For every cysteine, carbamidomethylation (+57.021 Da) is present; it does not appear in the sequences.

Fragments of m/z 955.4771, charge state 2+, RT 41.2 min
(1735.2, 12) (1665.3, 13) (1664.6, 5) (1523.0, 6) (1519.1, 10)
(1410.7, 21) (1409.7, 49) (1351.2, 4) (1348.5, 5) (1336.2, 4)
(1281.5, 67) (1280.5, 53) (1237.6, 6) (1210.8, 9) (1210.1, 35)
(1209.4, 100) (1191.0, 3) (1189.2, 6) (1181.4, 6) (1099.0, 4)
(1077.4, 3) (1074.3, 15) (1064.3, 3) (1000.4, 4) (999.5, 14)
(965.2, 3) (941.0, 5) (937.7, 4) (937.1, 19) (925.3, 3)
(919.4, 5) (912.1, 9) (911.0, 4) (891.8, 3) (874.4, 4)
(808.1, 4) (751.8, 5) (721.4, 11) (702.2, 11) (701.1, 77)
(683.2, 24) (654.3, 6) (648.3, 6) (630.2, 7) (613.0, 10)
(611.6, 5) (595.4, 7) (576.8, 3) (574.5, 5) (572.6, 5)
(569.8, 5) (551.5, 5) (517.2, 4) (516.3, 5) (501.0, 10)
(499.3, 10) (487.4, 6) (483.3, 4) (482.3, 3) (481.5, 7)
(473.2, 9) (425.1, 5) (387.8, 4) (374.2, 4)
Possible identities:
* SGQDIEAPIYDFSIQAR, very high, 99%
Theoretical neutral mass: 1908.9218 Da
Mass error: +9.4 ppm
Intensity explained: 57%
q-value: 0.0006
Stretches of unproven order: G2-I5, P8-I9, F12-S13, A16-R17
Annotation:
m/z 374.2: y3
m/z 473.2: a5
m/z 483.3: b5-H2O
m/z 487.4: y4
m/z 501.0: b5
m/z 613.0: b6-NH3
m/z 630.2: b6
m/z 683.2: b7-H2O
m/z 701.1: b7
m/z 702.2: b7 iso1
m/z 721.4: y6
m/z 912.1: y16(2+)
m/z 999.5: y8
m/z 1000.4: y8 iso1
m/z 1074.3: b10
m/z 1189.2: b11
m/z 1209.4: y10
m/z 1280.5: y11
m/z 1409.7: y12
m/z 1410.7: y12 iso1
m/z 1664.6: b15

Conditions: Species sampled: Trichococcus patagoniensis. Cells lysed by French press; 40 µg protein run briefly on SDS gel, Coomassie stained, reduced and carbamidomethylated, cut into 4 slices, in-gel trypsin digestion; nanoLC–LTQ-Orbitrap XL MS/MS. Sample details: strain: DSM 18806T; material: cells; treatment: growth at 30 °C; extract: French press lysate, in-gel tryptic digest; fraction: gel slice d. The peptides come from proteins digested with trypsin. Note that fragmentation was by CID. Fragments were measured at unit resolution, so match them within 0.5 m/z.